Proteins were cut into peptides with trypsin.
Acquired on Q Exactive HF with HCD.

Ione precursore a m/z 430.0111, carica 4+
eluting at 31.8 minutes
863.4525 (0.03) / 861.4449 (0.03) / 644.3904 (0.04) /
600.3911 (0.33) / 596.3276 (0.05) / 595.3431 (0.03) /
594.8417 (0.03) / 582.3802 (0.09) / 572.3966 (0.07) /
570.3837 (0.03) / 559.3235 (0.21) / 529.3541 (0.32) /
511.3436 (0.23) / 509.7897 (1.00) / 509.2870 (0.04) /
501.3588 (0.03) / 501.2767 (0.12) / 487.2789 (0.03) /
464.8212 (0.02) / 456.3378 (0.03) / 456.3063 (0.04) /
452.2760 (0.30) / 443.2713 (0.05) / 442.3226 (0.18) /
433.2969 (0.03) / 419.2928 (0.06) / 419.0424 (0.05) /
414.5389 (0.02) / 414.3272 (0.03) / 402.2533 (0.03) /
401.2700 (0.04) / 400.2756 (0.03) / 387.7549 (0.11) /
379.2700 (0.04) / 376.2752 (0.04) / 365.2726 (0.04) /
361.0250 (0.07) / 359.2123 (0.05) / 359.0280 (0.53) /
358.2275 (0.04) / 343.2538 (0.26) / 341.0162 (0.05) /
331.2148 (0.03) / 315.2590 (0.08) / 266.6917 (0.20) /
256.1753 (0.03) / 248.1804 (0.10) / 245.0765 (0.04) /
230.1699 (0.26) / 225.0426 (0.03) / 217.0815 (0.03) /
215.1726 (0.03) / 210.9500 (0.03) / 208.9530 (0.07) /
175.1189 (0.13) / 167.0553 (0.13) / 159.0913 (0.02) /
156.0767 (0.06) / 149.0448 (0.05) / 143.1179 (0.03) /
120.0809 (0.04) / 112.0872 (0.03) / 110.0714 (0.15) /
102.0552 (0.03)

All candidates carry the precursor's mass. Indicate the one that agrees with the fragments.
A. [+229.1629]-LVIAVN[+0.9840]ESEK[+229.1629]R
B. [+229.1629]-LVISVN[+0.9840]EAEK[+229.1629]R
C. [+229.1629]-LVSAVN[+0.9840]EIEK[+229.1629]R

C ([+229.1629]-LVSAVN[+0.9840]EIEK[+229.1629]R).

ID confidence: secure, 99%
Labelled peaks:
  102.0552 imm E
  112.0872 imm R-NH3
  175.1189 y1
  217.0815 internal-N[+0.9840]E-CO
  230.1699 tag ion
  245.0765 internal-N[+0.9840]E
  266.6917 y2++
  315.2590 a1
  331.2148 y3++
  343.2538 b1
  387.7549 y4++
  414.3272 a2
  442.3226 b2
  443.2713 y5-H2O++
  452.2760 y5++
  501.2767 y6-NH3++
  501.3588 a3
  509.7897 y6++
  511.3436 b3-H2O
  529.3541 b3
  559.3235 y7++
  572.3966 a4
  582.3802 b4-H2O
  594.8417 y8++
  595.3431 y8++ isotope
  600.3911 b4
  644.3904 y3-NH3